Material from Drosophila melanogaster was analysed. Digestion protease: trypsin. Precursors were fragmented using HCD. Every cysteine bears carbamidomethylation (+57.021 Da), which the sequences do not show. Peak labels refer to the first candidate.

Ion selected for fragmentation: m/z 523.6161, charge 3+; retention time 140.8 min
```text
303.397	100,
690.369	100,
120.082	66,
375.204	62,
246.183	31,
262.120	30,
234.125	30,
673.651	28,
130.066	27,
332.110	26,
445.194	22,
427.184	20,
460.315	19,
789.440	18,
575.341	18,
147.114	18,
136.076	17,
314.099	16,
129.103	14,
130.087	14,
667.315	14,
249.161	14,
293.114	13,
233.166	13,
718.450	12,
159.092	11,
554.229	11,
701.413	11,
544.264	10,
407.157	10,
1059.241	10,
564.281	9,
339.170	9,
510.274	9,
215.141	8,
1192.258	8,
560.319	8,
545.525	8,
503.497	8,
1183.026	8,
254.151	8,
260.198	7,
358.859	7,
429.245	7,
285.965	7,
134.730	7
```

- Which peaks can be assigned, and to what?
  y1 +K = 147.11 | y2 +V = 246.18 | y4 +TL = 460.32 | y5 +D = 575.34 | y6 +D = 690.37 | y7 +V = 789.44 | b2 +NF = 262.12 | b3 +I = 375.20 | b5 +YE = 667.32 | y1-18 = 129.10 | y1-17 = 130.09 | a2 = 234.13 | int TL = 215.14 | int YE = 293.11 | int DDT-18 = 314.10 | int DDT = 332.11 | int DDTL = 445.19 | immonium F = 120.08 | immonium Y = 136.08

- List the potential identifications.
  NFIYELVDDTLVK (confidence 0.99)

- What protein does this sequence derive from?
  Large ribosomal subunit protein bL9m (mRpL9, Q9VF89), residues 51 to 63.

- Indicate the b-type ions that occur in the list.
  b2, b3 and b5.

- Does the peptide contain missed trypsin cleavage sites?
  Zero missed sites.